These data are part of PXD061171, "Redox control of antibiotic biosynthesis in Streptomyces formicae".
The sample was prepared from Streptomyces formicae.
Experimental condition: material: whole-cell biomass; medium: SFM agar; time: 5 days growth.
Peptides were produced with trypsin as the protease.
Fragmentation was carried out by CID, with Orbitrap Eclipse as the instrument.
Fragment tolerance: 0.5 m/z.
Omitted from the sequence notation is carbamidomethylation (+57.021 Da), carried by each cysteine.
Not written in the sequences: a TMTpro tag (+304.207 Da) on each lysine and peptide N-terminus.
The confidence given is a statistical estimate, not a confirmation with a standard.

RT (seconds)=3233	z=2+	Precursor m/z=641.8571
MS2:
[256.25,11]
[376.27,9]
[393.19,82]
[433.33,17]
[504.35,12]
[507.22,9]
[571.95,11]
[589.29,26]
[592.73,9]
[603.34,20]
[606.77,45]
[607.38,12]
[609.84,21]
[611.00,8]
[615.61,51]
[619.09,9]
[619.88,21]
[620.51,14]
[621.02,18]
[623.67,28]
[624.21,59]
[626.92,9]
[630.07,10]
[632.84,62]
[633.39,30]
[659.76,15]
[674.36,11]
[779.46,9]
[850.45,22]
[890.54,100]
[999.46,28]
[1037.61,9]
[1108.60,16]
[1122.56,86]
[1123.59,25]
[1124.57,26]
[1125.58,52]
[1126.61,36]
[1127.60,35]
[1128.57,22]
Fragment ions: y3 +FAR at 393.19, y7 at 779.46, y8 +A at 850.45, b1 +Q at 433.33, b2 +A at 504.35, b3 +V at 603.34, b4 +A at 674.36, b6 +TD at 890.54, b7 +F at 1037.61, b8 +A at 1108.60, y3-17 at 376.27, precursor-18^2+ at 632.84
Call: QAVATDFAR
How sure: 0.99
Modified residues: only the fixed ones | Elemental formula: C50[13C]7H92N14[15N]2O17 | Calculated mass: 1281.7002 Da | Precursor mass error: -0.4 ppm | Share of listed intensity explained: 34% | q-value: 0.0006 | Protein: DUF4034 domain-containing protein (KY5_6452, A0A291QI36) | Protein positions: 194-202 | Organism: Streptomyces formicae | Order not shown by the fragments: T5-D6